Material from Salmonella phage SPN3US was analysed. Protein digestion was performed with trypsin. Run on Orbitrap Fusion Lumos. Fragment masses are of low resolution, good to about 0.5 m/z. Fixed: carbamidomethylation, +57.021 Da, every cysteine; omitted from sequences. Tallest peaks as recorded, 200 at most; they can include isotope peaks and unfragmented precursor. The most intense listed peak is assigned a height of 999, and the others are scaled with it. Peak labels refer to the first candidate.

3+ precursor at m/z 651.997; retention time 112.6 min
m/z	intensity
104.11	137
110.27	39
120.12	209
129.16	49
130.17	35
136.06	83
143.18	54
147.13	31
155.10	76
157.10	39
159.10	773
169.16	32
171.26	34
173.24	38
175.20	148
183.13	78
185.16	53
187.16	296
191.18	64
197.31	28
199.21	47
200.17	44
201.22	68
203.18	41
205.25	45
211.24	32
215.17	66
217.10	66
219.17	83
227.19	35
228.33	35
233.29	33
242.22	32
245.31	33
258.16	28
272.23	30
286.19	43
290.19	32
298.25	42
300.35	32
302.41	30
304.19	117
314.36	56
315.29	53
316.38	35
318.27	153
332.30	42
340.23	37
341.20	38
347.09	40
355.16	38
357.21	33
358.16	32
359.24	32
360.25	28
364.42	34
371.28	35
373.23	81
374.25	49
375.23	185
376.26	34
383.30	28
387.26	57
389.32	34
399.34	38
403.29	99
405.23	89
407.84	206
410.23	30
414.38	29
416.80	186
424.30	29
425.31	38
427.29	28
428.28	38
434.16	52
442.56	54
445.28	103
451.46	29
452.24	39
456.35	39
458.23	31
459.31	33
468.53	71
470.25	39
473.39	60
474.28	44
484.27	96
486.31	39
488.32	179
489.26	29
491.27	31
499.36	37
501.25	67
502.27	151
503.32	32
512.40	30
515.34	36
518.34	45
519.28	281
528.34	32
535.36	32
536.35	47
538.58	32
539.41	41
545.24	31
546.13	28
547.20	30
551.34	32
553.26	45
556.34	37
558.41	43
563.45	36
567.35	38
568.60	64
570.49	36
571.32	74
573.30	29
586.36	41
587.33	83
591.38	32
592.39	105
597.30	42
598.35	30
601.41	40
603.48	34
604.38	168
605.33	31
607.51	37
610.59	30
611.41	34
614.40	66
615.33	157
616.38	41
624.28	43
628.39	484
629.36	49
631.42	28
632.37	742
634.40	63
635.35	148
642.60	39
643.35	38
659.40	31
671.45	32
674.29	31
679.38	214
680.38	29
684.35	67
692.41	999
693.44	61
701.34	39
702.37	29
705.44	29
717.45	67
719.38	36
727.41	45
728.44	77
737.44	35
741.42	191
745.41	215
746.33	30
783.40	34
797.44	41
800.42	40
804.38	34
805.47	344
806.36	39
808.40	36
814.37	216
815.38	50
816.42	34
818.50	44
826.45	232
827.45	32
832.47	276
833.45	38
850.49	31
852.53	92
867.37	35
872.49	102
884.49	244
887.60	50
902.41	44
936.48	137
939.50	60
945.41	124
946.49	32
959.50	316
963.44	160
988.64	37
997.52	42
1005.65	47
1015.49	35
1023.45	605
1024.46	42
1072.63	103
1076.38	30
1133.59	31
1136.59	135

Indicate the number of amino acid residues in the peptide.
18 residues in total.

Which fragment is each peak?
[(175.20, "y_1"), (304.19, "y_2"), (375.23, "y_3"), (488.32, "y_4"), (635.35, "y_5"), (318.27, "y_5++"), (692.41, "y_6"), (805.47, "y_7"), (403.29, "y_7++"), (936.48, "y_8"), (1023.45, "y_9"), (1136.59, "y_10"), (884.49, "y_16++"), (187.16, "b_2"), (341.20, "b_4"), (591.38, "b_6"), (705.44, "b_7"), (818.50, "b_8"), (159.10, "a_2"), (104.11, "imm M"), (136.06, "imm Y"), (376.26, "y_3 isotope"), (489.26, "y_4 isotope"), (693.44, "y_6 isotope"), (806.36, "y_7 isotope"), (1024.46, "y_9 isotope")]

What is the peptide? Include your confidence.
SVPGYSNIISMIGM[Oxidation]LAER
Match confidence: very strong

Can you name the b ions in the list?
b2, b4, b6, b7 and b8.

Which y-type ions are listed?
y1, y2, y3, y4, y5, y6, y7, y8, y9, y10 and y16.

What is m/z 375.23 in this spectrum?
At m/z 375.23 the ion is y_3, which denotes the last 3 residues (AER), charge 1+.